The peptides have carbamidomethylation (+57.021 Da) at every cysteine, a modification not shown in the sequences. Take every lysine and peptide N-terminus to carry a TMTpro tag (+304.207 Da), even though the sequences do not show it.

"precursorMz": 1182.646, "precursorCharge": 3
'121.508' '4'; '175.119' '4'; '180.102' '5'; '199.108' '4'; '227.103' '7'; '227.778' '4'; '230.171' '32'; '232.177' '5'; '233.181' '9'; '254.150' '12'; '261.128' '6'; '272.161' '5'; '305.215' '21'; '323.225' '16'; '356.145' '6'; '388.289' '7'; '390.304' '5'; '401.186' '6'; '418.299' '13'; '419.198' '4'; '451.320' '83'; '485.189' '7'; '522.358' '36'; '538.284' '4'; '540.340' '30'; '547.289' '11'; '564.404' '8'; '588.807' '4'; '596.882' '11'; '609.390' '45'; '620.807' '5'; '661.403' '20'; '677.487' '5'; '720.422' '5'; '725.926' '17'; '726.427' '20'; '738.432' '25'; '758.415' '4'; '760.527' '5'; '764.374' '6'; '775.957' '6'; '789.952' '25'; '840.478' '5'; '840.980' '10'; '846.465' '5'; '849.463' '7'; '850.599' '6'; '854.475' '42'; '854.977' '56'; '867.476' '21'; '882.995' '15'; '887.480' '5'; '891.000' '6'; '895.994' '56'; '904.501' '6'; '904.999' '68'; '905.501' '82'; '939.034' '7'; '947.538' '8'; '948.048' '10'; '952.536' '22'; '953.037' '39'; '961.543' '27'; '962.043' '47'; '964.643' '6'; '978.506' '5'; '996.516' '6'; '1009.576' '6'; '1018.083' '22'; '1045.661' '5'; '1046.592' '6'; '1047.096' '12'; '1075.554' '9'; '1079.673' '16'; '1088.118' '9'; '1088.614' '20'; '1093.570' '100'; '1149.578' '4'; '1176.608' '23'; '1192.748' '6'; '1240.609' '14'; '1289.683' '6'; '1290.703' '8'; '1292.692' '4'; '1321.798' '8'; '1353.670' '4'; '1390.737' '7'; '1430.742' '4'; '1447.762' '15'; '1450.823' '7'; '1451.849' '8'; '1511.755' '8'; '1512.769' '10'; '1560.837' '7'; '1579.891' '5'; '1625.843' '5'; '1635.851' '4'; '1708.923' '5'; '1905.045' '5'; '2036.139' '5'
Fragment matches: 1093.570 y7+, 451.320 y1+, 905.501 b10++ 13C, 904.999 b10++, 895.994 b10-H2O++, 854.977 b9++ 13C, 962.043 b11++ 13C, 609.390 y3+, 854.475 b9++, 953.037 b11-H2O++ 13C, 522.358 y2+, 540.340 b4++, 961.543 b11++, 789.952 b8++, 738.432 y4+, 1176.608 y8-CH4SO+, 952.536 b11-H2O++, 1018.083 b12++, 867.476 y5+, 305.215 cleaved tag, 1088.614 b14-H2O++ 13C, 726.427 b7++ 13C, 661.403 b6++, 725.926 b7++, 1079.673 b4+, 1447.762 y11-CH4SO+, 1240.609 y8+, 418.299 b1+, 1047.096 b13++ 13C, 254.150 internal LGT-H2O, 547.289 y7++, 596.882 b5++, 1512.769 y11+ 13C, 1088.118 b14-H2O++, 1075.554 y7-H2O+, 1511.755 y11+, 1321.798 b6+, 227.103 internal PE, 1390.737 y10-CH4SO+, 849.463 y5-H2O+, 485.189 internal PEEE, 1560.837 y12-CH4SO+, 850.599 b2+, 356.145 internal PEE, 1046.592 b13++, 1192.748 b5+, 1009.576 b12-NH3++, 996.516 y6+, 964.643 b3+, 261.128 internal IM(+15.99), 1905.045 b11-NH3+, 720.422 y4-H2O+, 978.506 y6-H2O+, 620.807 y8++, 390.304 a1+, 272.161 internal LGT, 588.807 y8-CH4SO++, 538.284 y7-H2O++, 199.108 internal PE-CO, 419.198 internal GTIM(+15.99)
First choice: LKNDIEEQETLLGTIM(+15.99)PEEESAK
Reliability: almost certain
Formula: C135[13C]21H260N30[15N]6O53S
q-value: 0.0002
Protein: DNA repair protein RAD50 (RAD50, Q92878)
Neutral mass: 3544.916 Da

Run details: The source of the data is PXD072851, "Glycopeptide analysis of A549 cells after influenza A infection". Sample conditions: organism: Homo sapiens; influenza A virus; strain: A549; material: cells; fraction: F13. Protease for the digest: trypsin. Ion dissociation was performed by HCD.